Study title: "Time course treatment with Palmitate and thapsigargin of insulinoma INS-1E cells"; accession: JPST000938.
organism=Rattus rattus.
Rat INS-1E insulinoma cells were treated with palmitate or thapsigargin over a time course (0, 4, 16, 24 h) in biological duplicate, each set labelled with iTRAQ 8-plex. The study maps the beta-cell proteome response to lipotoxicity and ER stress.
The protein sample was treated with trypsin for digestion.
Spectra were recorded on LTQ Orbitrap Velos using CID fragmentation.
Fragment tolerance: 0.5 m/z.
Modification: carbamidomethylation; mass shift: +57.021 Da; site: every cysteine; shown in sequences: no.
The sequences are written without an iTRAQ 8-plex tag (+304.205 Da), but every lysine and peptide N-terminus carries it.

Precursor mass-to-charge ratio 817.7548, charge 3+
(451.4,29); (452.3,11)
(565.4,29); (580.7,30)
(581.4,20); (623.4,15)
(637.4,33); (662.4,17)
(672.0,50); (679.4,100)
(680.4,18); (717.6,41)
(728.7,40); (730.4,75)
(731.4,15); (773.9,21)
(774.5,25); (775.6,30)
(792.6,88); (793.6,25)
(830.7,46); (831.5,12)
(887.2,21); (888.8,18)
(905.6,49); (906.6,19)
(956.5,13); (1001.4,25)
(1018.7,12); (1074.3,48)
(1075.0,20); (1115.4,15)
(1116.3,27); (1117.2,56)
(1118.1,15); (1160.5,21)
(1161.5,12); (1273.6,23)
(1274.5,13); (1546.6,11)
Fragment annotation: y_1 (451.4), y_2 (565.4), y_3 (679.4), y_4 (792.6), y_5 (905.6), y_6 (1018.7), b_3 (730.4), b_5 (956.5), b_7 (1160.5), b_7++ (580.7), b_8 (1273.6), b_8++ (637.4), b_9++ (717.6), b_10 (1546.6), b_10++ (773.9), b_11++ (830.7), b_12++ (887.2), b_14++ (1001.4), y_3-NH3 (662.4), y_4-H2O (774.5), y_4-NH3 (775.6), y_3 isotope (680.4), b_3 isotope (731.4), y_4 isotope (793.6), y_5 isotope (906.6), b_7 isotope (1161.5), b_8 isotope (1274.5)
Interpretation: M(ox)DYPEM(ox)GLCIIINNK (99%)
Modifications: oxidation on M1 and oxidation on M6; Chemical formula: C92[13C]14H175N25[15N]2O32S3; Theoretical neutral mass: 2450.2469 Da; Cleavages seen: 10 of 14; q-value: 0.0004; From protein: Caspase-3 (Casp3, P55213); Position in protein: 39-53; Residues whose order the peaks leave open: M1-Y3, P4-E5, M6-G7